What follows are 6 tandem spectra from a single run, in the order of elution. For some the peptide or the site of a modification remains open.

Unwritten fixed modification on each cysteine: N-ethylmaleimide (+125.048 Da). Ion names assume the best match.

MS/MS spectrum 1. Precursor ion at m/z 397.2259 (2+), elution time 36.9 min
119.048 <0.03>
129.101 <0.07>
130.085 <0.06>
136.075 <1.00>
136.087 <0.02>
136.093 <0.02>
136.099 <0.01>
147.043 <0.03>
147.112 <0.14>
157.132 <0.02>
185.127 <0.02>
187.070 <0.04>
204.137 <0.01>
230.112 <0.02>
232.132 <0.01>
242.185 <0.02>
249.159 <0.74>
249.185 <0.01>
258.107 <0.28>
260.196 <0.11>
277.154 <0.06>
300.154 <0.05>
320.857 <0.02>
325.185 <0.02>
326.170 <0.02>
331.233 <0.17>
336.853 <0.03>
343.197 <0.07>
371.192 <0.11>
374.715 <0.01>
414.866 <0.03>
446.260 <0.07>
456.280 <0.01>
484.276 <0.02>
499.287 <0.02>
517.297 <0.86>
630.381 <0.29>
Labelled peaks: 129.101 [y(1)-H2O] | 130.085 [y(1)-NH3] | 136.075 [imm. Y] | 147.112 [y(1)] | 157.132 [int(IA-CO)] | 185.127 [int(IA)] | 187.070 [int(AD)] | 242.185 [y(2)-H2O] | 249.159 [a(2)] | 258.107 [int(ADA)] | 260.196 [y(2)] | 277.154 [b(2)] | 300.154 [int(IAD)] | 331.233 [y(3)] | 371.192 [int(IADA)] | 446.260 [y(4)] | 499.287 [y(5)-H2O] | 517.297 [y(5)] | 630.381 [y(6)]
Sequences that fit:
* YIADALK (confidence 0.98)
Monoisotopic mass: 792.4382 Da
Matched intensity: 91%
Bonds covered: 6 of 6

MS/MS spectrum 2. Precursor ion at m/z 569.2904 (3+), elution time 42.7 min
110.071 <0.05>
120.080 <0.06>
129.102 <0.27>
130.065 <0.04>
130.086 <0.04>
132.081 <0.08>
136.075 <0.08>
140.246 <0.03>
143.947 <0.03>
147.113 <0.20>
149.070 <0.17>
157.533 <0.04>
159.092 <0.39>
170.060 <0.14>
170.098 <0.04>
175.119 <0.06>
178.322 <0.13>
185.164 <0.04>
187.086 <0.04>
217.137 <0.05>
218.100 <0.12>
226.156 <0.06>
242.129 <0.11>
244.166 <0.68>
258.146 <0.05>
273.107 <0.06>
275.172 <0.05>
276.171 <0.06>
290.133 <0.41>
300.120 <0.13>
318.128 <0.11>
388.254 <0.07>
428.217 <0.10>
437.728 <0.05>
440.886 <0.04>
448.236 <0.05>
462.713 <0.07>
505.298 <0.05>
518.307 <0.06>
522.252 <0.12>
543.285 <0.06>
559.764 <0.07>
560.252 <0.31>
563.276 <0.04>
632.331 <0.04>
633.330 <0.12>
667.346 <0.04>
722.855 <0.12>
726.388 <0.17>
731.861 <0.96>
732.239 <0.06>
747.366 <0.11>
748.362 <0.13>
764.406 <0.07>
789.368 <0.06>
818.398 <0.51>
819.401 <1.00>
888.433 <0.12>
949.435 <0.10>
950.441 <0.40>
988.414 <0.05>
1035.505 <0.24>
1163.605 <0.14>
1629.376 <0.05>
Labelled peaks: 120.080 [imm. F] | 130.086 [y(1)-NH3] | 147.113 [y(1)] | 226.156 [y(2)-H2O] | 244.166 [y(2)] | 258.146 [int(GIS)] | 300.120 [int(PSD)] | 428.217 [y(4)-H2O] | 543.285 [y(5)] | 722.855 [b(13)-H2O²⁺] | 731.861 [b(13)²⁺] | 789.368 [b(7)] | 888.433 [b(8)] | 1035.505 [b(9)] | 1163.605 [b(10)]
Sequences that fit:
* EMRDGISVFKPSDPK (confidence 0.80)

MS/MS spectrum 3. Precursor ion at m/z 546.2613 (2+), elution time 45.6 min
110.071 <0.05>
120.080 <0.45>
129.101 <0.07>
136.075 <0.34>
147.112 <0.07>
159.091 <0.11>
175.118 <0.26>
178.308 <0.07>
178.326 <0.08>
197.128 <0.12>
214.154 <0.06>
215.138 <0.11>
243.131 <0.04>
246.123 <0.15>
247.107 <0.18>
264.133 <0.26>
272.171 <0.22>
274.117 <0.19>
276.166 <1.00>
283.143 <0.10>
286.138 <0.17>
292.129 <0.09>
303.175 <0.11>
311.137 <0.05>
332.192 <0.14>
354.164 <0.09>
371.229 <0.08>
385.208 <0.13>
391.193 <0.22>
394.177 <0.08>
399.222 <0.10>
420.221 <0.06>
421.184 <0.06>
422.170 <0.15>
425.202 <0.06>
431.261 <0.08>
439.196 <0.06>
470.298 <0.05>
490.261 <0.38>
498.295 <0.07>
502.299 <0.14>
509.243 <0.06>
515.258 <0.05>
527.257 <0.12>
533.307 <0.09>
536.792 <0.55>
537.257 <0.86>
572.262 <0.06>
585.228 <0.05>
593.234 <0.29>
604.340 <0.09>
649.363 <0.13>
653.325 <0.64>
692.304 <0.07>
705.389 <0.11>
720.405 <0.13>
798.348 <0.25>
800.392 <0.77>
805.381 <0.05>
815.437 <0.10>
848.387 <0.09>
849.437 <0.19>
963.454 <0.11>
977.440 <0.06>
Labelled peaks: 120.080 [imm. F] | 136.075 [imm. Y] | 175.118 [y(1)] | 264.133 [a(2)] | 274.117 [b(2)-H2O] | 276.166 [y(2)] | 283.143 [int(YF-CO)] | 292.129 [b(2)] | 311.137 [int(YF)] | 391.193 [y(3)] | 421.184 [b(3)-H2O] | 422.170 [b(3)-NH3] | 439.196 [b(3)] | 490.261 [y(4)] | 537.257 [precursor-H2O²⁺] | 585.228 [b(4)-NH3] | 653.325 [y(5)] | 798.348 [b(6)-H2O] | 800.392 [y(6)] | 963.454 [y(7)]
Sequences that fit:
* QYFYVDTR (confidence 0.99)
Monoisotopic mass: 1090.5084 Da
Matched intensity: 56%
Bonds covered: 7 of 7
Protein match: WW domain-containing protein (FGENESH: predicted gene_6.91, A0A0K3CEG5)

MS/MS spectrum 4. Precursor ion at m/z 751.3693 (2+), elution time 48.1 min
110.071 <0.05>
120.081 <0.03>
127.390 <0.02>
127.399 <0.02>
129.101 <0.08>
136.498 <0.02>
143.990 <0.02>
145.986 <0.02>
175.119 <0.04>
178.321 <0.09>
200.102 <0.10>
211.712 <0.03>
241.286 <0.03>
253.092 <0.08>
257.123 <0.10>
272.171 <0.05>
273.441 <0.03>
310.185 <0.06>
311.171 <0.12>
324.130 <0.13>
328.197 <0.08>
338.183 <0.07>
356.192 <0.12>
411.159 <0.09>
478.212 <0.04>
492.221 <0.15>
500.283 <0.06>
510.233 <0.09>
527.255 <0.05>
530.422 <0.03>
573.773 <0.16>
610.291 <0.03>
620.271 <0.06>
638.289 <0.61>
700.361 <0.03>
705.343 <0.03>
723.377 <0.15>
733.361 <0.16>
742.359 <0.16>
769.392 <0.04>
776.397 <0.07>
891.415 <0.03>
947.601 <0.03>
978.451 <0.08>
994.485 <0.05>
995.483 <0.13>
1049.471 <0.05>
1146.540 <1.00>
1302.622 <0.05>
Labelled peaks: 120.081 [imm. F] | 175.119 [y(1)] | 200.102 [b(2)] | 257.123 [b(3)] | 328.197 [a(4)] | 338.183 [b(4)-H2O] | 356.192 [b(4)] | 500.283 [y(4)] | 573.773 [y(10)²⁺] | 742.359 [precursor-H2O²⁺] | 776.397 [y(6)] | 891.415 [y(7)] | 978.451 [y(8)] | 1146.540 [y(10)] | 1302.622 [y(12)]
Sequences that fit:
* QAGVPASDFEPVER (confidence 0.98)
Monoisotopic mass: 1500.7209 Da
Matched intensity: 45%
Bonds covered: 8 of 13
Protein match: BY PROTMAP: gi|472587409|gb|EMS24908.1| haloacid dehalogenase-like hydrolase [Rhodosporidium toruloides NP11] gi|647401340|emb|CDR47514.1| RHTO0S14e04588g1_1 [Rhodosporidium toruloides] (FGENESH: predicted gene_2.687, A0A0K3CAI8)

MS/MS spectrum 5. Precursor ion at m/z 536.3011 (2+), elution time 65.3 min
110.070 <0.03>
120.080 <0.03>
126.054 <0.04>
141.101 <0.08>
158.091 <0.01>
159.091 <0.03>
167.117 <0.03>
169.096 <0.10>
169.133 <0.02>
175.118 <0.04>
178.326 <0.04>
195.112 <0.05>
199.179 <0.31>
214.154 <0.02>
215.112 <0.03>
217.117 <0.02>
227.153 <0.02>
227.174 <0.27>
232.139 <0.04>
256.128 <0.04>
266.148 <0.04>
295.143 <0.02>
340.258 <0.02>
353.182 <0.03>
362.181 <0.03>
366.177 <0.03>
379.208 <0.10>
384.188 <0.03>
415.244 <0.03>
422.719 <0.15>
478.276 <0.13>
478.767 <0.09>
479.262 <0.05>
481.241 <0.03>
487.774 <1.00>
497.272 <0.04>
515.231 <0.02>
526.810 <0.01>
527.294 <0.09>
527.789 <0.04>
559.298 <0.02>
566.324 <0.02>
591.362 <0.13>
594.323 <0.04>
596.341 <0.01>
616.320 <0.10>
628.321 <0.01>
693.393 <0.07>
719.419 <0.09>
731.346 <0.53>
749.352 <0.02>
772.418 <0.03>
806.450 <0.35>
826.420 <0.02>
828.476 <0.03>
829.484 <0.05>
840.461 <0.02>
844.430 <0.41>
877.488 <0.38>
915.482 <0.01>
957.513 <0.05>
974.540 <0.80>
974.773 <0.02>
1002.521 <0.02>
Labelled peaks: nothing assigned
Sequences that fit: unknown

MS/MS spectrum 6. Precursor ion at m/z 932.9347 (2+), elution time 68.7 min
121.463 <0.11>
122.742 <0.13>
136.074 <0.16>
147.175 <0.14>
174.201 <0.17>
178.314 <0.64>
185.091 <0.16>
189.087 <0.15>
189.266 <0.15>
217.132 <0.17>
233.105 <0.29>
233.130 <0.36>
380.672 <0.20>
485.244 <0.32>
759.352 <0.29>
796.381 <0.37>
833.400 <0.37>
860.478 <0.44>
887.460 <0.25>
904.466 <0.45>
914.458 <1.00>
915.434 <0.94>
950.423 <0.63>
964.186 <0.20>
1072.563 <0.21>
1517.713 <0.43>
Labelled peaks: 136.074 [imm. Y] | 185.091 [b(2)] | 759.352 [y(15)²⁺] | 915.434 [b(8)] | 950.423 [y(10)] | 1517.713 [y(15)]
Sequences that fit:
* SPYPLDELPGASMTSGDK (confidence 0.60)

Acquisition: The study covers Yarrowia lipolytica and Rhodotorula toruloides. Sample conditions: strain: IFO0880; material: cells; method: label-free data-dependent acquisition, Orbitrap Fusion Lumos. Protein cleavage by trypsin. Spectra were acquired by HCD fragmentation.